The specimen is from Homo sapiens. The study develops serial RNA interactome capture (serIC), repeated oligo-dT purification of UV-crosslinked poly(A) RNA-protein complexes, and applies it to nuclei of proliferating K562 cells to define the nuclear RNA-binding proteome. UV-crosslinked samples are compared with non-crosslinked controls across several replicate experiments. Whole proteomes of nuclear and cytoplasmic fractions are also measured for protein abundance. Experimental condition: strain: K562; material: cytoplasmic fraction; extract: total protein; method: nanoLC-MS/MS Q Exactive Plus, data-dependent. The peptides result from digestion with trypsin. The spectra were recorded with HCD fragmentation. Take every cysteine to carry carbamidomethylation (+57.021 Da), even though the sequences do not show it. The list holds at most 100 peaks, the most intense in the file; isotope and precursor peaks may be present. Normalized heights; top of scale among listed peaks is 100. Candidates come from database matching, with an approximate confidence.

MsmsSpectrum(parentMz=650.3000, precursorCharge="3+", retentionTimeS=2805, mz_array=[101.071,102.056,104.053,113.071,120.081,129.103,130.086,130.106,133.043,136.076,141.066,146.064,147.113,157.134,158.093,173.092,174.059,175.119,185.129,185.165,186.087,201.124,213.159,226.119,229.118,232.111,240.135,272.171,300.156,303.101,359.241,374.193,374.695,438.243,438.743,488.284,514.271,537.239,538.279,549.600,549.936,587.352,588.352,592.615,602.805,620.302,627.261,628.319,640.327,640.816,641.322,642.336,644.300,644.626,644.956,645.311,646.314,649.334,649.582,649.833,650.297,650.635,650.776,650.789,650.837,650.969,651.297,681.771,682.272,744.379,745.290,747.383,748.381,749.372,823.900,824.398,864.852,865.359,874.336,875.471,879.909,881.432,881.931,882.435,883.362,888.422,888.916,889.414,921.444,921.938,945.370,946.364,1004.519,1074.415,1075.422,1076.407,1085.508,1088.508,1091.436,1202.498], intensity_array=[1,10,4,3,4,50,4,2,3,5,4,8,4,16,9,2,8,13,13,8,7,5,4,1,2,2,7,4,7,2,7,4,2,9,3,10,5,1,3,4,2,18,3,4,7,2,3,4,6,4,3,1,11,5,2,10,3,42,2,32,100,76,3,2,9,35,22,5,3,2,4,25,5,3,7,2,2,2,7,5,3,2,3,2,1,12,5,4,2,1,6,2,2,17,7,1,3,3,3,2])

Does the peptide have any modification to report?
Yep: acetylation on the N-terminus.

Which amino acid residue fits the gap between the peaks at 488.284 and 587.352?
Between the peaks lies a gap of 99.068, matching valine (V), for which the residue mass is 99.068.

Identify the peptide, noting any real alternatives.
(+42.01)-MEGNRDEAEKCVEIAR
Confidence: 0.99

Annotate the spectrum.
650.297	parent+++
650.635	parent+++ M+1
747.383	y6
587.352	y5
1074.415	b9
157.134	internal-IA-CO
175.119	y1
185.129	internal-IA
888.422	y15++
644.300	parent-H2O+++
102.056	immonium E
488.284	y4
158.093	y1-NH3
438.243	y7++
174.059	b1
146.064	a1
874.336	b7
1075.422	b9 M+1
823.900	y14++
602.805	y10++
359.241	y3
945.370	b8
201.124	internal-VE-CO
681.771	b11++
888.916	y15++ M+1
748.381	y6 M+1
875.471	y7
104.053	immonium M
745.290	b6
549.600	y14+++
889.414	y15++ M+2
592.615	y15+++
374.193	y6++
588.352	y5 M+1
438.743	y7++ M+1
538.279	y9++
682.272	b11++ M+1
133.043	immonium C(cam)
879.909	y15-NH3++
549.936	y14+++ M+1
824.398	y14++ M+1
374.695	y6++ M+1
1004.519	y8
1202.498	b10
229.118	internal-VE
303.101	b2